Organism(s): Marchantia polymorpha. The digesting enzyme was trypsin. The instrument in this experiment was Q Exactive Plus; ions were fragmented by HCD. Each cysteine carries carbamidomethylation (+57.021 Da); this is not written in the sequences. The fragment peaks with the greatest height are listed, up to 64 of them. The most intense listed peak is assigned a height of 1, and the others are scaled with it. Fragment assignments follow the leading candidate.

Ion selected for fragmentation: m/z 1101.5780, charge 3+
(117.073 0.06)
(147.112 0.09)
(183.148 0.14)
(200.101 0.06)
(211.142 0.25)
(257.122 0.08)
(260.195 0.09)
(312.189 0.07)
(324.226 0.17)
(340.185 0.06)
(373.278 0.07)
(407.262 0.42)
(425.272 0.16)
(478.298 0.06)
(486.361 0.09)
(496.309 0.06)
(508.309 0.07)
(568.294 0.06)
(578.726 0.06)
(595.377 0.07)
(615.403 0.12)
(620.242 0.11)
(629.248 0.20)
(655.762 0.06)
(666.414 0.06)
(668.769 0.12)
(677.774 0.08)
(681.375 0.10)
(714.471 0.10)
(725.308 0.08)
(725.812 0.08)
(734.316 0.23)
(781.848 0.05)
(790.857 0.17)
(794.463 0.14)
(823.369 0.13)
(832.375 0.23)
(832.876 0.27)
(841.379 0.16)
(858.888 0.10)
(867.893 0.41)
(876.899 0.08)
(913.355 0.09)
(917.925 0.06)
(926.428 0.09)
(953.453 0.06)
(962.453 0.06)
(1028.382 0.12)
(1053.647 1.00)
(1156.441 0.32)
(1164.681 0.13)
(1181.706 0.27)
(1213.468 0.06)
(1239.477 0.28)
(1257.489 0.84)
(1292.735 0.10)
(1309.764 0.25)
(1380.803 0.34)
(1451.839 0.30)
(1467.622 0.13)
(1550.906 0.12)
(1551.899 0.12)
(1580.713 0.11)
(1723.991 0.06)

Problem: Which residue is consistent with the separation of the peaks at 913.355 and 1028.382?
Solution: Delta = 115.027; match: aspartate (D) (residue mass 115.027).

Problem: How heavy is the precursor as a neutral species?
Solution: With 1.00728 as the proton mass, (m/z − 1.00728) × 3 = 3301.712 Da.

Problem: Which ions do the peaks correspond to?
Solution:
mz,ion
147.112,y1+
260.195,y2+
373.278,y3+
486.361,y4+
615.403,y5+
714.471,y6+
1053.647,y9+
1181.706,y10+
1309.764,y11+
1380.803,y12+
1451.839,y13+
1550.906,y14+
913.355,b9+
1028.382,b10+
1156.441,b12+
578.726,b12++
1257.489,b13+
629.248,b13++
677.774,b14++
1467.622,b15+
734.316,b15++
1580.713,b16+
790.857,b16++
841.379,b17++
876.899,b18++
926.428,b19++
1164.681,y10-NH3+
1292.735,y11-NH3+
1239.477,b13-H2O+
620.242,b13-H2O++
668.769,b14-H2O++
725.308,b15-H2O++
781.848,b16-H2O++
832.375,b17-H2O++
867.893,b18-H2O++
917.925,b19-NH3++
183.148,int PL-CO
200.101,int AQ
211.142,int PL
257.122,int QQ
312.189,int TPL
324.226,int PLL
340.185,int PEI
425.272,int TPLL
496.309,int PLLTA
568.294,int PEIVE
595.377,int PLLTAV
681.375,int PEIVEL
725.812,b15-H2O++ iso1
832.876,b17-H2O++ iso1
1551.899,y14+ iso1

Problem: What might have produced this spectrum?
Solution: HADANSSTEDGATPLLTAVAAQQPEIVELLIK
Confidence: 99%
Alternative assignments: -

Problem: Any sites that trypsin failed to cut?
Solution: Zero missed sites.